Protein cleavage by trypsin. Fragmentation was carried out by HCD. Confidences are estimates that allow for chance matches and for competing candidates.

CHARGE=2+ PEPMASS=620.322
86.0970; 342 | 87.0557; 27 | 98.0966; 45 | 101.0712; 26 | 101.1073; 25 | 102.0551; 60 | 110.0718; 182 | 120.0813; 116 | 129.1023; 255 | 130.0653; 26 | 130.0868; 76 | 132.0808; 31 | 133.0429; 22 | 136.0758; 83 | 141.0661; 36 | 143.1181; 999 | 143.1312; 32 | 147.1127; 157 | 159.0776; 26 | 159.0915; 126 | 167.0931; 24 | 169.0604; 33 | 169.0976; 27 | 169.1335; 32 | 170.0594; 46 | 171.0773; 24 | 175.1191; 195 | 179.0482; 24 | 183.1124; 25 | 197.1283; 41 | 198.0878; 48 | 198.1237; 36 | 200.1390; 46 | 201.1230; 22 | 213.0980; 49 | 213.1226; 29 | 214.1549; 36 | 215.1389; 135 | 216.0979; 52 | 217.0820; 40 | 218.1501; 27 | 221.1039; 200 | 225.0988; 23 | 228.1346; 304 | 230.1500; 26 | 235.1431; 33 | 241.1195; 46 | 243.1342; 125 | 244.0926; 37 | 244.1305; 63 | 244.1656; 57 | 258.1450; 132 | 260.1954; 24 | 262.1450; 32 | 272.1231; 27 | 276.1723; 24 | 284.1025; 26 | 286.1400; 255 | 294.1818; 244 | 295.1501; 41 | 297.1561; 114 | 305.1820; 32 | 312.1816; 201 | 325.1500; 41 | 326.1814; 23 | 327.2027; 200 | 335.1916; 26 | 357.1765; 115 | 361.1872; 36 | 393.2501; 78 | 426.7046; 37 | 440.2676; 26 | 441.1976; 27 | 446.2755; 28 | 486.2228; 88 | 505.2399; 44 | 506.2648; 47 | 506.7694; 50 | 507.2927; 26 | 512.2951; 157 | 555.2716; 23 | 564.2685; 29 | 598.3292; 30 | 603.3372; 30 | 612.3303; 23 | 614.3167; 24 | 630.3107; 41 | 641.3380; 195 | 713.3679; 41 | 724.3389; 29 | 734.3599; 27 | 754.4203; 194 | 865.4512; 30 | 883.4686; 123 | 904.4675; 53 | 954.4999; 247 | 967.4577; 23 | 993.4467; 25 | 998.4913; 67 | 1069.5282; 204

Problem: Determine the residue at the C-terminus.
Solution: The residue is arginine (R).

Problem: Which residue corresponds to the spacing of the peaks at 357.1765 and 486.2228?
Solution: They sit 129.0463 apart, and that matches glutamate (E) (residue mass 129.0426).

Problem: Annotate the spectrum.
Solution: 86.10 [imm. L/I]; 102.06 [imm. E]; 110.07 [imm. H]; 143.12 [a1+]; 175.12 [y1+]; 183.11 [internal SI-H2O]; 201.12 [internal SI]; 215.14 [internal EI-CO]; 217.08 [internal ES]; 243.13 [internal EI]; 258.15 [a2+]; 286.14 [b2+]; 295.15 [y2-NH3+]; 312.18 [y2+]; 357.18 [b3+]; 486.22 [b4+]; 512.30 [y4+]; 641.34 [y5+]; 754.42 [y6+]; 865.45 [y7-H2O+]; 883.47 [y7+]; 954.50 [y8+]; 1069.53 [y9+]

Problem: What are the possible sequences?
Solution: (cam)-LDAEIESIHR (confidence 90%)

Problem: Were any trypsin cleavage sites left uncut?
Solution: No, none.

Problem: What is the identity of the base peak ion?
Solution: m/z 143.1181 represents a1+, namely the first residue (L), charge 1+, minus CO.